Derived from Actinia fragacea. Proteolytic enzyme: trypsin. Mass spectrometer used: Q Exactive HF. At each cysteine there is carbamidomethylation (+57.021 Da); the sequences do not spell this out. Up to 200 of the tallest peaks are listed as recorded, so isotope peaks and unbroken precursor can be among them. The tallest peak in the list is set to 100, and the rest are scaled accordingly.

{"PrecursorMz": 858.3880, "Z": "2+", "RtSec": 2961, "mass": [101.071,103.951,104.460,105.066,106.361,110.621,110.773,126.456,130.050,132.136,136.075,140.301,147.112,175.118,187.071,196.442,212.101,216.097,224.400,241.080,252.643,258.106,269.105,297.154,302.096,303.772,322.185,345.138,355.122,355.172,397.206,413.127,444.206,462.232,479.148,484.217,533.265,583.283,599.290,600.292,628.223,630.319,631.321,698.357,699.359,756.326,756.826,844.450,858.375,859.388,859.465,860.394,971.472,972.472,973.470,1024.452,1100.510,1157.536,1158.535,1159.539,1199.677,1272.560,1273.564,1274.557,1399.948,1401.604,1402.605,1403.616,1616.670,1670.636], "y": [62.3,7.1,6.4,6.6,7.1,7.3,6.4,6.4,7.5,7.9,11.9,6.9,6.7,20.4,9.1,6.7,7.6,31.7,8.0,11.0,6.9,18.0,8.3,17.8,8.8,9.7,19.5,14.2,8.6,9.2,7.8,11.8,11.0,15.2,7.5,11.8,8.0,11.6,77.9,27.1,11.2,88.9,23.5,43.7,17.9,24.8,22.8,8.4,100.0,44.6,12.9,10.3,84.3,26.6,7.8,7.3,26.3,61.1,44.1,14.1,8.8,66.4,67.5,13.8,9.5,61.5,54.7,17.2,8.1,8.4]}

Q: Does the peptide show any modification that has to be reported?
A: No, none to report.

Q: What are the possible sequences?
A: VSQEDGEICVGGYFR
How sure: very strong

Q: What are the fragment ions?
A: 101.071 (Imm-Q); 136.075 (Imm-Y); 175.118 (y1); 187.071 (internal GE); 216.097 (internal SQ); 258.106 (internal QE); 297.154 (b3-H2O); 302.096 (internal EDG); 322.185 (y2); 345.138 (internal SQE); 444.206 (b4); 599.290 (y5); 600.292 (y5 isotope); 698.357 (y6); 699.359 (y6 isotope); 756.326 (y13-H2O^2+); 756.826 (y13-H2O^2+ isotope); 971.472 (y8); 972.472 (y8 isotope); 973.470 (y8 2nd isotope); 1100.510 (y9); 1157.536 (y10); 1158.535 (y10 isotope); 1159.539 (y10 2nd isotope); 1272.560 (y11); 1273.564 (y11 isotope); 1274.557 (y11 2nd isotope); 1401.604 (y12); 1402.605 (y12 isotope); 1403.616 (y12 2nd isotope)

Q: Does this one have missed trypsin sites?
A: No site was missed.

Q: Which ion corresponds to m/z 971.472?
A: The ion y8 accounts for m/z 971.472: the last 8 residues (ICVGGYFR), charge 1+.